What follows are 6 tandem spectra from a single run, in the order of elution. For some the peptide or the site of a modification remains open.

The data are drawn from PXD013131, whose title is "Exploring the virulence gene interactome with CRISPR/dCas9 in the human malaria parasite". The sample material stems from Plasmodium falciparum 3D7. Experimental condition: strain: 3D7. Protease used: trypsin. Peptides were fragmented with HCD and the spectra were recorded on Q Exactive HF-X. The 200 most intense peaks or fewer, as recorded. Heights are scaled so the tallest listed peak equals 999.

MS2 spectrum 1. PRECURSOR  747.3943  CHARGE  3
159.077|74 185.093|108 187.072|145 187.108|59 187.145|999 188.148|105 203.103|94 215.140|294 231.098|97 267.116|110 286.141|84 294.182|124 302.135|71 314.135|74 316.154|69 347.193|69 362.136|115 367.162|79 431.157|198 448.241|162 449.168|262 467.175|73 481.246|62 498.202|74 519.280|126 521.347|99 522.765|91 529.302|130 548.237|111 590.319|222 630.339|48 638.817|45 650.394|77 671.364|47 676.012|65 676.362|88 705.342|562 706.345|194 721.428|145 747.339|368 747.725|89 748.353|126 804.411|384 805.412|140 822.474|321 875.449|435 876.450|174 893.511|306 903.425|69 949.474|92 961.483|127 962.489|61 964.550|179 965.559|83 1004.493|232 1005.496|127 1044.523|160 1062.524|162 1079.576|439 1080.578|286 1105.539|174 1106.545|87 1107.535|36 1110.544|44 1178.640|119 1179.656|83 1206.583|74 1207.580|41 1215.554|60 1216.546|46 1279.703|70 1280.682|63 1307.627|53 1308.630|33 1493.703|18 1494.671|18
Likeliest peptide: TLKGETTTETVDAATAEKVFK (75%)
Fragment assignments: int. GE-CO = 159.077; int. TT-H2O = 185.093; int. GE = 187.072; a2 = 187.145; a2 13C = 188.148; int. TT = 203.103; b2 = 215.140; int. ET = 231.098; int. VDA = 286.141; y2 = 294.182; int. TAE = 302.135; int. TVD = 316.154; b9(2+) = 481.246; y4 = 521.347; b10-H2O(2+) = 522.765; b5 = 529.302; b6 = 630.339; b12(2+) = 638.817; y5 = 650.394; y6 = 721.428; y7 = 822.474; y8 = 893.511; y18(2+) = 949.474; b9 = 961.483; b9 13C = 962.489; y9 = 964.550; y9 13C = 965.559; b10-H2O = 1044.523; b10 = 1062.524; y10 = 1079.576; y10 13C = 1080.578; y11 = 1178.640; y12 = 1279.703

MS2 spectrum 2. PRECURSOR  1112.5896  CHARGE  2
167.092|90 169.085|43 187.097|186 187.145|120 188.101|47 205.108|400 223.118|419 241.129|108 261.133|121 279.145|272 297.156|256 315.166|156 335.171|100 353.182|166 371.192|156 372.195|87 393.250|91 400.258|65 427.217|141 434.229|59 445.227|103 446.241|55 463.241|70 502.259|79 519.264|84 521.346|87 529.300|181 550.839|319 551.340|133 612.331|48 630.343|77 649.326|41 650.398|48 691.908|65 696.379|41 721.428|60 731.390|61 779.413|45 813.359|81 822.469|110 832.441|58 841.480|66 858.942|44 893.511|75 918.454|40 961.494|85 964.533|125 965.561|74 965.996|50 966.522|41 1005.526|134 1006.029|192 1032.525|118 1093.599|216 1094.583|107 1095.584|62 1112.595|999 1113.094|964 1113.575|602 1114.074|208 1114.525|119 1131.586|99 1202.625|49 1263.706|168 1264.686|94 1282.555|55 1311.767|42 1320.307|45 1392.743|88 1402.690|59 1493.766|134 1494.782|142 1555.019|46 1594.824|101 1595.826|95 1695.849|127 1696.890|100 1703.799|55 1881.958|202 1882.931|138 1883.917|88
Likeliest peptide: not identified

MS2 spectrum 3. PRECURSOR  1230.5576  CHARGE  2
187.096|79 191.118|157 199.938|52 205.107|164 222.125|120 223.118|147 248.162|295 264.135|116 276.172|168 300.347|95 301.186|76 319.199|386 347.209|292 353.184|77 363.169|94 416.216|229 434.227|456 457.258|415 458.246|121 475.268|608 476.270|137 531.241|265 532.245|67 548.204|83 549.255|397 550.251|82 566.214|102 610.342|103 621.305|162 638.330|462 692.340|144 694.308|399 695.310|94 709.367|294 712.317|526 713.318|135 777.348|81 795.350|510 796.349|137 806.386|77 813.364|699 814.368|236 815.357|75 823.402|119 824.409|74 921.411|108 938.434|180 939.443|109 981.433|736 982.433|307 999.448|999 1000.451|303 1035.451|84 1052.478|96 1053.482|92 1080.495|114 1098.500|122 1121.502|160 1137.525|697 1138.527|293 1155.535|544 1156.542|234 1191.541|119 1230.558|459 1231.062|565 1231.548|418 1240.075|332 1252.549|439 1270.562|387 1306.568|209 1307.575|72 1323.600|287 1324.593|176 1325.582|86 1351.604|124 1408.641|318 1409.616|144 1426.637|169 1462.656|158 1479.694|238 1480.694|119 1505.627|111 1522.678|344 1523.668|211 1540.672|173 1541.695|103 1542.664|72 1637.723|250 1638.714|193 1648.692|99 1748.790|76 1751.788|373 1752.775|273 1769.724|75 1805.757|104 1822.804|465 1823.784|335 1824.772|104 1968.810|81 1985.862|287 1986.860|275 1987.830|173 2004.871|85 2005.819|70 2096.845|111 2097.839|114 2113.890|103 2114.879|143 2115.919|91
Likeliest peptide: no reliable match

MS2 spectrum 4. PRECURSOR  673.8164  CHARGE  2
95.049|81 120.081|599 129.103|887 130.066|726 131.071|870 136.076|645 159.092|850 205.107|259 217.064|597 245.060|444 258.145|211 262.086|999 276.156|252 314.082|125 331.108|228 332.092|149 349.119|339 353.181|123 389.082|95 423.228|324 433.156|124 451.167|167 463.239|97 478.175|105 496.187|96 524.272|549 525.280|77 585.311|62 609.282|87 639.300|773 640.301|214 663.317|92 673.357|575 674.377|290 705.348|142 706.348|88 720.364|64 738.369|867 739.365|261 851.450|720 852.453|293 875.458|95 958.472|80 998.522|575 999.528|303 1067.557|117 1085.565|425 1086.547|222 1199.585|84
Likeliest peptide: M[Oxidation]NSFLVDTFEK (99%)
Intensity explained: 55%
Fragment assignments: Imm-F = 120.081; y1-H2O = 129.103; b2-NH3 = 245.060; y2-H2O = 258.145; b2 = 262.086; y2 = 276.156; b3-H2O = 331.108; b3-NH3 = 332.092; b3 = 349.119; y3 = 423.228; b4-H2O = 478.175; b4 = 496.187; y4 = 524.272; y4 13C = 525.280; y5 = 639.300; y5 13C = 640.301; y6-H2O = 720.364; y6 = 738.369; y7 = 851.450; y7 13C = 852.453; y8 = 998.522; y8 13C = 999.528

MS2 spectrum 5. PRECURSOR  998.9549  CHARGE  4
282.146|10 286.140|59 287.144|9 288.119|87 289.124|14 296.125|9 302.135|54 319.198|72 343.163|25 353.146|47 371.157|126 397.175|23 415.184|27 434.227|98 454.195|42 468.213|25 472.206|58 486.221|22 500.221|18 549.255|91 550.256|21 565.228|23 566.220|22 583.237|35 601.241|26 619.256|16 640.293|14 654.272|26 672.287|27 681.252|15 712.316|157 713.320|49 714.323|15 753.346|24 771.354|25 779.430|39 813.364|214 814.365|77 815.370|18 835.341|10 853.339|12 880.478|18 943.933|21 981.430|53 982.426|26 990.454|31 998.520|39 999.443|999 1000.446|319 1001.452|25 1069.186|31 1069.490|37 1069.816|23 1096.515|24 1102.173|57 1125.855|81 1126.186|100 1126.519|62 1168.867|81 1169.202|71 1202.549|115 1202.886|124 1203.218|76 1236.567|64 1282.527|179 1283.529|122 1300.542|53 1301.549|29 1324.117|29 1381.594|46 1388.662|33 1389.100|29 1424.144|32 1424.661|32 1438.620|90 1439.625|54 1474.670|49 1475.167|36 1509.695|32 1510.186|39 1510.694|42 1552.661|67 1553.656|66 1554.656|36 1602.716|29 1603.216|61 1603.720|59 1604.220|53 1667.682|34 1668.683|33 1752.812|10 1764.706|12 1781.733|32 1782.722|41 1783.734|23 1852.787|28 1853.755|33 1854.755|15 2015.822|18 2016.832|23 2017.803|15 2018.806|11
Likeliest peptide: GETT[Dehydrated]TEAVDAATAEKVFKQYANDNGVDGEWTYDDATK (30%); alternatively GETTTEAVDAATAEKVFKQYANDNGVD[Dehydrated]GEWTYDDATK (20%); alternatively GETTTEAVDAATAEKVFKQYANDNGVDGE[Dehydrated]WTYDDATK (10%); alternatively GETTT[Dehydrated]EAVDAATAEKVFKQYANDNGVDGEWTYDDATK (10%)
The peaks do not settle the modification site.
Fragment assignments for the leading candidate: int. TT[Dehydrated]T = 286.140; int. TT[Dehydrated]T 13C = 287.144; b3 = 288.119; b3 13C = 289.124; int. TEA = 302.135; y3 = 319.198; a4 = 343.163; b4-H2O = 353.146; b4 = 371.157; int. ETT[Dehydrated]T = 415.184; y4 = 434.227; b5-H2O = 454.195; b5 = 472.206; y8(2+) = 500.221; y5 = 549.255; y5 13C = 550.256; b6-H2O = 583.237; b6 = 601.241; b7-H2O = 654.272; b7 = 672.287; y6 = 712.316; y6 13C = 713.320; y6 13C2 = 714.323; b8-H2O = 753.346; b8 = 771.354; y7 = 813.364; y7 13C = 814.365; y7 13C2 = 815.370; y8-H2O = 981.430; y8-H2O 13C = 982.426; y11-H2O = 1282.527; y11-H2O 13C = 1283.529; y11 = 1300.542; y11 13C = 1301.549; y23-NH3(2+) = 1324.117; y12-H2O = 1381.594; b28-H2O(2+) = 1424.144; y13-H2O = 1438.620; y13-H2O 13C = 1439.625; y26-NH3(2+) = 1474.670; y26-NH3(2+) 13C = 1475.167; y27-H2O(2+) = 1509.695; y27-H2O(2+) 13C = 1510.186; y27-H2O(2+) 13C2 = 1510.694; y14-H2O = 1552.661; y14-H2O 13C = 1553.656; y14-H2O 13C2 = 1554.656; y29-H2O(2+) = 1602.716; y29-H2O(2+) 13C = 1603.216; y29-H2O(2+) 13C2 = 1603.720; y29-H2O(2+) 13C3 = 1604.220; y15-H2O = 1667.682; y15-H2O 13C = 1668.683; y32-NH3(2+) = 1752.812; y16-H2O = 1781.733; y16-NH3 = 1782.722; y16-NH3 13C = 1783.734; y17-H2O = 1852.787; y17-NH3 = 1853.755; y17-NH3 13C = 1854.755; y18-H2O = 2015.822; y18-H2O 13C = 2016.832

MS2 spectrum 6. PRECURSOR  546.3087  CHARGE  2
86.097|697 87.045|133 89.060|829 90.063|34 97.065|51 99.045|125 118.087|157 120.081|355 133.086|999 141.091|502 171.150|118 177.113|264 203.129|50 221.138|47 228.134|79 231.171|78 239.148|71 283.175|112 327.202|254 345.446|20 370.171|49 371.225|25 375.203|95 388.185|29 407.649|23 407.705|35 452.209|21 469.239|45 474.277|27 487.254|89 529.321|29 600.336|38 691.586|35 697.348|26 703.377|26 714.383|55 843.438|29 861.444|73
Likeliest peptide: SATQVLNFLV (95%)
Intensity explained: 36%
Fragment assignments: Imm-L/I = 86.097; y1 = 118.087; Imm-F = 120.081; y2 = 231.171; int. VLN = 327.202; b4-H2O = 370.171; int. LNF = 375.203; b4 = 388.185; b5-H2O = 469.239; b5 = 487.254; b6 = 600.336; b7-NH3 = 697.348; b7 = 714.383; b8-H2O = 843.438; b8 = 861.444